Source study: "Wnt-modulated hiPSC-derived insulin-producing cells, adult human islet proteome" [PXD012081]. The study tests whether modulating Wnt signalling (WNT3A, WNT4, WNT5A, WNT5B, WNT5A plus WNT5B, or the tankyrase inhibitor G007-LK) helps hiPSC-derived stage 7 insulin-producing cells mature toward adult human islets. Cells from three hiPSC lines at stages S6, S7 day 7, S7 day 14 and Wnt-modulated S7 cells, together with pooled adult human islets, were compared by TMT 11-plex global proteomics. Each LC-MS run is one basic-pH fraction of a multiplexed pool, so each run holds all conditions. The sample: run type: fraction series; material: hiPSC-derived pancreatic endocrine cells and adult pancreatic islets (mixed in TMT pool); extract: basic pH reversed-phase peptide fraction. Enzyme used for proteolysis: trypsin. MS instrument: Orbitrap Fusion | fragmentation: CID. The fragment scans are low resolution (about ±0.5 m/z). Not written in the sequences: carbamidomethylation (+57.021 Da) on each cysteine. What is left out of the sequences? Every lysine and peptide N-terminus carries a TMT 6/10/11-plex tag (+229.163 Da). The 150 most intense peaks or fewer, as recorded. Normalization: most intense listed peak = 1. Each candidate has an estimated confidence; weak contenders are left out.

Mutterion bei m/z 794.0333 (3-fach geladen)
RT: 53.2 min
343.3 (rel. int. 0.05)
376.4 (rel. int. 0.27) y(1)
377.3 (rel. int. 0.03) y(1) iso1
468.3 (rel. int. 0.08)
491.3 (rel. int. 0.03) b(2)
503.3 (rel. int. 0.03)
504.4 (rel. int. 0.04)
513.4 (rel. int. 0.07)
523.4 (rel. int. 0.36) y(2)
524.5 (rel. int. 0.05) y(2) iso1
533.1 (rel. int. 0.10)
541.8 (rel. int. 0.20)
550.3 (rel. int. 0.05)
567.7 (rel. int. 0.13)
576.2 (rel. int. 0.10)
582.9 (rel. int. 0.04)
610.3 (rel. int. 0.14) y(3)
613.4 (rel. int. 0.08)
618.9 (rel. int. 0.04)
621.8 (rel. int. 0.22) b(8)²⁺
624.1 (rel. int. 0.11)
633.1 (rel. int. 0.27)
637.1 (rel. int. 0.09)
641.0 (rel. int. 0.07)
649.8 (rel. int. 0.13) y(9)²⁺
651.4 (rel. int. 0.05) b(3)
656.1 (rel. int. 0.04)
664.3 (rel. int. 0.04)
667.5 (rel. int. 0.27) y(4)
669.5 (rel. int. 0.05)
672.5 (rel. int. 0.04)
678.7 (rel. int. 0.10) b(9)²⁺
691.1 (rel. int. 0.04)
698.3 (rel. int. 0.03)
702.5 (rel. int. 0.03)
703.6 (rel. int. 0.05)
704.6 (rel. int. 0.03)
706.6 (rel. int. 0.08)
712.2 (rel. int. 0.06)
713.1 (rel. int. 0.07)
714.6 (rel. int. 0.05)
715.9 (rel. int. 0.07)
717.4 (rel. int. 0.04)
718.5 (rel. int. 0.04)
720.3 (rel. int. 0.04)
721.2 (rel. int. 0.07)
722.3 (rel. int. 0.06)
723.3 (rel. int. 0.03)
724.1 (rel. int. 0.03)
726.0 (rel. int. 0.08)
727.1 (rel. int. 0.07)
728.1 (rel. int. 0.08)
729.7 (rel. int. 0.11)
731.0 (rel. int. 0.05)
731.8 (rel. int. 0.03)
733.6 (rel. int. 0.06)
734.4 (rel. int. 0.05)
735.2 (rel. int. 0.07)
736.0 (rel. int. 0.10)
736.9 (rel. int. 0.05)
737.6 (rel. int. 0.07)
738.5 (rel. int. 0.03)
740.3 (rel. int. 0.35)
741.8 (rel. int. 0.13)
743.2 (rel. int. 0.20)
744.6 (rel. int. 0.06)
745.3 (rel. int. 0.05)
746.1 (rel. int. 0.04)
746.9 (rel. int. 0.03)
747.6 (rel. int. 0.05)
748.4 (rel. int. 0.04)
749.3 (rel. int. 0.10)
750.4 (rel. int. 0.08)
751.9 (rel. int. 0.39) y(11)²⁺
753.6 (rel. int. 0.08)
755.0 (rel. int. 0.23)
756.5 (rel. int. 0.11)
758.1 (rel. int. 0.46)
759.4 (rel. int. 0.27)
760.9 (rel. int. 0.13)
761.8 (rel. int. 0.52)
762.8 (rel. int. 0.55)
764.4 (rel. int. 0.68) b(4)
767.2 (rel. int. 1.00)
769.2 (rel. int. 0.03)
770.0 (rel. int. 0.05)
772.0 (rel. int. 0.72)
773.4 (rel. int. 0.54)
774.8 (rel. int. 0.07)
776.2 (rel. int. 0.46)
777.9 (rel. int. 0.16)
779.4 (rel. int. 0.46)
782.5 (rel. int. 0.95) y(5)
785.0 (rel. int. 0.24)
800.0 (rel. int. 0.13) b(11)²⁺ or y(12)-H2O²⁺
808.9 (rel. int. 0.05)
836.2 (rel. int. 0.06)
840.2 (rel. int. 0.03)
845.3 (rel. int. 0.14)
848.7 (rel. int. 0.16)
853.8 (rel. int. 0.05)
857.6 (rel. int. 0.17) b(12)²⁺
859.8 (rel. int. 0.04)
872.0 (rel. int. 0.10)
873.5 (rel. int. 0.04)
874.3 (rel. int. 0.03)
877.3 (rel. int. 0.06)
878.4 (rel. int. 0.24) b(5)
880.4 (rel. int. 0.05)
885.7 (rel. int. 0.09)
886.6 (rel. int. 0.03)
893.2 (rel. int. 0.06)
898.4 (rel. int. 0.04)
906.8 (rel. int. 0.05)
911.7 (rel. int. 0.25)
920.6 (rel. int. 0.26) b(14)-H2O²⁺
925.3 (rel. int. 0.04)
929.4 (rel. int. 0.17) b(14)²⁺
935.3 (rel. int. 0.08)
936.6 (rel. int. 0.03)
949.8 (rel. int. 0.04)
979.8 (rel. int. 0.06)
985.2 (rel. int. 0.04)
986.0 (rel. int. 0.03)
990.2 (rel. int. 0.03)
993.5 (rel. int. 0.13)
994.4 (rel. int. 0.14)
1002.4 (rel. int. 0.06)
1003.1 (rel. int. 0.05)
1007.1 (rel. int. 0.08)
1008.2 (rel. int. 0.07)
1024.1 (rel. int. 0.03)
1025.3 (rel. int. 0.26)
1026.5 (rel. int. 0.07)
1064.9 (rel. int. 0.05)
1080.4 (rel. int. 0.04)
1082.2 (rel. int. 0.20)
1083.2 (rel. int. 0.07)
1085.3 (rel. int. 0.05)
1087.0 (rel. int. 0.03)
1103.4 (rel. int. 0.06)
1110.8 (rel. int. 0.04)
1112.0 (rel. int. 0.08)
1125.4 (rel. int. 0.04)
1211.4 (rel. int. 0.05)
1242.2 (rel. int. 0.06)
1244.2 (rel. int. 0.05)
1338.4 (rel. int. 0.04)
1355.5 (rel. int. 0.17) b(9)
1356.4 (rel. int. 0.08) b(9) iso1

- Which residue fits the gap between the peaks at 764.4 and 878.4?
  That is a gap of 114.0, so it matches asparagine (N) (residue mass 114.0).

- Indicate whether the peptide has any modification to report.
  Yes, it carries oxidation on M2 and oxidation on M7.

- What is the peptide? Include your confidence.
  1. NM(ox)CLNGM(ox)CINEDGSFK (prob. 99%)

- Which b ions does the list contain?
  b2, b3, b4, b5, b8, b9, b12 and b14.

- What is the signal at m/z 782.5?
  At m/z 782.5 the ion is y(5), which denotes the last 5 residues (DGSFK), charge 1+.

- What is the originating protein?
  Fibrillin-1 (FBN1, P35555), residues 580 to 595; the same sequence is also encoded elsewhere (other genes: 1).

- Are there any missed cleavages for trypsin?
  None were missed.